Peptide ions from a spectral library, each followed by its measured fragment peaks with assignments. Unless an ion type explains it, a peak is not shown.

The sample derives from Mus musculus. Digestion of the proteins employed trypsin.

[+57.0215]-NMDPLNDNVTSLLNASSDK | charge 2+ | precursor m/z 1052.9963
'418.1405' '22' b(3)
'515.1983' '29' b(4)
'621.2899' '46' y(6)
'628.2881' '96' b(5)
'742.3170' '25' b(6)
'795.9099' '29' y(15)++
'844.4203' '60' y(16)++
'847.4535' '44' y(8)
'857.3412' '72' b(7)
'901.9436' '29' y(17)++
'967.4429' '34' y(18)++
'971.3840' '17' b(8)
'1035.5216' '100' y(10)
'1044.4752' '42' prec-NH3++
'1070.4546' '17' b(9)
'1171.4899' '25' b(10)
'1248.6466' '23' y(12)
'1353.5879' '22' b(12)-H2O
Conf.: very likely

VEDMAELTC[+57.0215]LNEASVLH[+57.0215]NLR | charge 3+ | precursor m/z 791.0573
'445.2158' '16' int MAEL
'546.2325' '10' b(5)
'596.3318' '48' y(4)
'661.8647' '14' y(11)++
'662.3721' '16' y(11)++ isotope
'709.4183' '10' y(5)
'741.8907' '16' y(12)++
'770.3275' '15' b(7)-H2O
'783.3970' '32' y(13)-H2O++
'788.3533' '9' b(7)
'848.9375' '100' y(14)++
'895.5043' '58' y(7)
'904.9487' '10' y(15)-NH3++
'913.4690' '11' y(15)++
'939.9649' '16' y(16)-H2O++
'948.9799' '23' y(16)++
'966.5477' '10' y(8)
'985.4691' '16' b(17)++
'1062.9938' '17' y(18)-H2O++
'1072.0114' '15' y(18)++
'1072.5170' '38' y(18)++ isotope
'1209.6138' '12' y(10)
Conf.: very likely